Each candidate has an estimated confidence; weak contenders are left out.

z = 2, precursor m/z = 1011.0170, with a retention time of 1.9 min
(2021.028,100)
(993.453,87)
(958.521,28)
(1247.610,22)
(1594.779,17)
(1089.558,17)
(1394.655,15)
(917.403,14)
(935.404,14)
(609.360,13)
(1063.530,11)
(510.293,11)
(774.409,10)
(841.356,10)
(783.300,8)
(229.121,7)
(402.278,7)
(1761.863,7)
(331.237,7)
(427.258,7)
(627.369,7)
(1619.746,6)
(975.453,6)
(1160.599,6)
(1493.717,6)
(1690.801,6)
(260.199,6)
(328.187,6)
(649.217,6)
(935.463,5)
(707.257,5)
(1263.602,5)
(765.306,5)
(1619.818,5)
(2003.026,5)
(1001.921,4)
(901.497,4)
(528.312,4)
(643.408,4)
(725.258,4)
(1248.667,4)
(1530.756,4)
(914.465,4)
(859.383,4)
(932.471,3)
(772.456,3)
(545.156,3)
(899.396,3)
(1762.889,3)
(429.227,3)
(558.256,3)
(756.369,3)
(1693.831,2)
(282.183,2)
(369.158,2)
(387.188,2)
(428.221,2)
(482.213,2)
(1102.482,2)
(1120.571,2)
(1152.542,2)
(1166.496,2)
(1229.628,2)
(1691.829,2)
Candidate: DLVVTVM[Oxidation]SAMGEEQIAALK (99%)
Modified residues: oxidation on M7 | Formula: C86H149N21O30S2 | Observed mass: 2020.019 Da
Ions assigned:
b2: 229.121
y2: 260.199
b3: 328.187
y3: 331.237
y4: 402.278
b4: 427.258
b5-H2O: 510.293
b5: 528.312
b6-H2O: 609.360
b6: 627.369
y6: 643.408
y7: 772.456
b7: 774.409
y8: 901.497
b9-H2O: 914.465
b9: 932.471
y9: 958.521
b10: 1063.530
y10: 1089.558
y11: 1160.599
y12-H2O: 1229.628
y12: 1247.610
y13: 1394.655
y14: 1493.717
y15: 1594.779
b15: 1619.746
b16: 1690.801
y16: 1693.831
b17: 1761.863
precursor: 2021.028

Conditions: Conditions of this sample: organism: Physcomitrella patens. For digestion, trypsin was used. Tandem mass spectra were obtained on TripleTOF 5600.